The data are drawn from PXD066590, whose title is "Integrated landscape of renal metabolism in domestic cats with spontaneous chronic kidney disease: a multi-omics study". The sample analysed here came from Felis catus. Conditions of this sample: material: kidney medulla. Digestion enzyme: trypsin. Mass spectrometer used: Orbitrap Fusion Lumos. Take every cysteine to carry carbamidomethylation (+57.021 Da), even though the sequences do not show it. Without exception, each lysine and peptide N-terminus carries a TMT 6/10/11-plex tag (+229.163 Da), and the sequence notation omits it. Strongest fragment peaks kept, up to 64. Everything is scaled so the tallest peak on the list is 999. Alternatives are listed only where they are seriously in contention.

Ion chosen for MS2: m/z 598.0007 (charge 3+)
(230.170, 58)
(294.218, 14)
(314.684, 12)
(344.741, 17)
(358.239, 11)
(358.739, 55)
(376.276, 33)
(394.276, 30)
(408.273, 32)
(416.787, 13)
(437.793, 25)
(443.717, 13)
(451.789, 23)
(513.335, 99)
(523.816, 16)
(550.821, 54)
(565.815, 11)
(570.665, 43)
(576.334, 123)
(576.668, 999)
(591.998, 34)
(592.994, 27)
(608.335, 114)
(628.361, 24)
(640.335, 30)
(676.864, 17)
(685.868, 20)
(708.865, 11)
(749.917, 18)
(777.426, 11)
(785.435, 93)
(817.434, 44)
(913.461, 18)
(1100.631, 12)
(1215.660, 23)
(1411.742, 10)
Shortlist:
1. KEVSM(ox)DDHK | 99%
Monoisotopic mass: 1790.9805 Da | Mass error: -0.1 ppm | Explained intensity: 68% | Backbone bonds with an ion: 7 of 8 | From protein: Sodium/potassium-transporting ATPase subunit alpha (ATP1A1, A0ABI8A2Q4) | Precursor neutral mass: 1790.980 Da
Labelled peaks:
(230.170, 58) [whole tag]
(294.218, 14) [b1++]
(314.684, 12) [y3++]
(344.741, 17) [unknown]
(358.239, 11) [unknown]
(358.739, 55) [b2++]
(376.276, 33) [y1]
(394.276, 30) [unknown]
(408.273, 32) [b3++]
(416.787, 13) [unknown]
(437.793, 25) [unknown]
(443.717, 13) [unknown]
(451.789, 23) [b4++]
(513.335, 99) [y2]
(523.816, 16) [unknown]
(550.821, 54) [unknown]
(565.815, 11) [unknown]
(570.665, 43) [unknown]
(576.334, 123) [unknown]
(576.668, 999) [prec-CH4SO+++]
(591.998, 34) [prec-H2O+++]
(592.994, 27) [unknown]
(608.335, 114) [unknown]
(628.361, 24) [y3]
(640.335, 30) [b7++]
(676.864, 17) [unknown]
(685.868, 20) [unknown]
(708.865, 11) [b8++]
(749.917, 18) [unknown]
(777.426, 11) [unknown]
(785.435, 93) [unknown]
(817.434, 44) [unknown]
(913.461, 18) [y6-CH4SO]
(1100.631, 12) [b6-CH4SO]
(1215.660, 23) [b7-CH4SO]
(1411.742, 10) [unknown]